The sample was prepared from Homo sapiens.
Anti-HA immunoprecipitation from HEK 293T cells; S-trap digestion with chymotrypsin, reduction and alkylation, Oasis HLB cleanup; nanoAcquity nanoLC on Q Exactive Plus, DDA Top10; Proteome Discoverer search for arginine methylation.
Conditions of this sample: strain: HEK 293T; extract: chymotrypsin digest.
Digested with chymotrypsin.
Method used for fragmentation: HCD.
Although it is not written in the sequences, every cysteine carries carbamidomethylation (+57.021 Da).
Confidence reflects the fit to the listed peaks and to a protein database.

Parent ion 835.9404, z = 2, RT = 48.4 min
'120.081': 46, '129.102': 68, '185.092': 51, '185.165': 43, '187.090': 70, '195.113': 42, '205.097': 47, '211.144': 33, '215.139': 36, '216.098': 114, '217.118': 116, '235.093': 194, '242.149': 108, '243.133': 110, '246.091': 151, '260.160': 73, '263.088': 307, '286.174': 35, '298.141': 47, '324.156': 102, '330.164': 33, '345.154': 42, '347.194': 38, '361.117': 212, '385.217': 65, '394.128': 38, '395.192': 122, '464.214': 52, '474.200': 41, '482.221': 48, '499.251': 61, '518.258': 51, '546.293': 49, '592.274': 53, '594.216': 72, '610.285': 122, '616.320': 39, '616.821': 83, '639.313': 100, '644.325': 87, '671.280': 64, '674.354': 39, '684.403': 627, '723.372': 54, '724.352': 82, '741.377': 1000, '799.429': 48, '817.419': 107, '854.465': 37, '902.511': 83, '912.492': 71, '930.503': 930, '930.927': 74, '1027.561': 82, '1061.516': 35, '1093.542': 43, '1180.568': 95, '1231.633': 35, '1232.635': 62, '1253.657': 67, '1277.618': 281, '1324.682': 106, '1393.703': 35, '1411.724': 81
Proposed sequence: KQGAPTSFLPPEASQL
Assignment confidence: 0.90
PTMs: none; Molecular formula: C75H119N19O24; Calculated mass: 1669.8675 Da; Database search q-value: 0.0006; Source protein: Heterogeneous nuclear ribonucleoprotein U-like protein 1 (HNRNPUL1, Q9BUJ2); Species: Homo sapiens; Measured neutral mass: 1669.866 Da; Peptide ends: one end was not made by the enzyme
Fragment assignments:
'120.081': 46 "imm F", '129.102': 68 "n/a", '185.092': 51 "n/a", '185.165': 43 "n/a", '187.090': 70 "n/a", '195.113': 42 "internal PP", '205.097': 47 "n/a", '211.144': 33 "internal LP", '215.139': 36 "n/a", '216.098': 114 "internal SQ", '217.118': 116 "n/a", '235.093': 194 "n/a", '242.149': 108 "y2-H2O", '243.133': 110 "y2-NH3", '246.091': 151 "n/a", '260.160': 73 "y2", '263.088': 307 "n/a", '286.174': 35 "n/a", '298.141': 47 "internal PEA", '324.156': 102 "internal PPE", '330.164': 33 "y3-NH3", '345.154': 42 "n/a", '347.194': 38 "y3", '361.117': 212 "n/a", '385.217': 65 "b4", '394.128': 38 "n/a", '395.192': 122 "internal PPEA", '464.214': 52 "n/a", '474.200': 41 "n/a", '482.221': 48 "n/a", '499.251': 61 "n/a", '518.258': 51 "n/a", '546.293': 49 "internal PTSFL", '592.274': 53 "n/a", '594.216': 72 "n/a", '610.285': 122 "internal PPEASQ", '616.320': 39 "n/a", '616.821': 83 "n/a", '639.313': 100 "n/a", '644.325': 87 "y6", '671.280': 64 "n/a", '674.354': 39 "n/a", '684.403': 627 "n/a", '723.372': 54 "y7-H2O", '724.352': 82 "y7-NH3", '741.377': 1000 "y7", '799.429': 48 "n/a", '817.419': 107 "b8", '854.465': 37 "y8", '902.511': 83 "a9", '912.492': 71 "b9-H2O", '930.503': 930 "b9", '930.927': 74 "n/a", '1027.561': 82 "b10", '1061.516': 35 "n/a", '1093.542': 43 "n/a", '1180.568': 95 "n/a", '1231.633': 35 "n/a", '1232.635': 62 "n/a", '1253.657': 67 "b12", '1277.618': 281 "n/a", '1324.682': 106 "b13", '1393.703': 35 "b14-H2O", '1411.724': 81 "b14"